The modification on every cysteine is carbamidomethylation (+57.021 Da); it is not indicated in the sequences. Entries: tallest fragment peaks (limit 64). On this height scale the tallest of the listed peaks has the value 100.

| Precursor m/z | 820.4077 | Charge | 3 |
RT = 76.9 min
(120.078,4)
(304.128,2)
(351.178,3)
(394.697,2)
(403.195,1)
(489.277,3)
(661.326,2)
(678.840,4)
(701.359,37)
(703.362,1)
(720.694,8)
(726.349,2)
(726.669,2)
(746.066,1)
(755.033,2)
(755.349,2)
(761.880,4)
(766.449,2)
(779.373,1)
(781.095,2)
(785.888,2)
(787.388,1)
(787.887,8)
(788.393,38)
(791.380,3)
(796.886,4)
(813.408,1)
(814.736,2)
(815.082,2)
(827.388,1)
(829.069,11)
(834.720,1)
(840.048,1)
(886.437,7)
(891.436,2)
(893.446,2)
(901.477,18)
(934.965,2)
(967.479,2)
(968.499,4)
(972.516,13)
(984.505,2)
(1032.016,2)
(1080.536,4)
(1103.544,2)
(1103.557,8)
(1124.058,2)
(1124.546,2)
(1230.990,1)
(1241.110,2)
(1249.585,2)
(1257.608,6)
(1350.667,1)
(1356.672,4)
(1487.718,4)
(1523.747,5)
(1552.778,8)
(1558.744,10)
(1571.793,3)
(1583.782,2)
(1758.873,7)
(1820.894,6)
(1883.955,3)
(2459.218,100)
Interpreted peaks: 489.277: y4; 701.359: y6; 351.178: y6++; 788.393: y7; 394.697: y7++; 901.477: y8; 972.516: y9; 1103.557: y10; 785.888: y15++; 661.326: b6; 1257.608: b12; 1356.672: b13; 1487.718: b14; 1558.744: b15; 1758.873: b17; 678.840: y13-H2O++; 1552.778: y15-H2O; 891.436: y17-NH3++; 304.128: b3-H2O; 814.736: prec-NH3+++; 2459.218: prec
Proposed peptide: FSSPELDLPVDGVMALSPDLNSR (highly likely)
Calculated monoisotopic mass: 2458.2050 Da
Precursor error: -1.5 ppm
Backbone bonds with an ion: 9 of 22
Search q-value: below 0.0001
Precursor neutral mass: 2458.201 Da

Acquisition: The sample analysed here came from Cuniculiplasma divulgatum. Cells bead-beaten in ammonium bicarbonate with protease inhibitors; RapiGest denaturation, DTT/iodoacetamide, overnight trypsin digestion; glycophosphorylase B standard spiked; nanoACQUITY UPLC with SYNAPT G2-Si label-free quantification. Sample details: strain: S5 (JCM 30642T); material: cells; medium: modified DSMZ medium 88. Proteins were proteolysed with trypsin.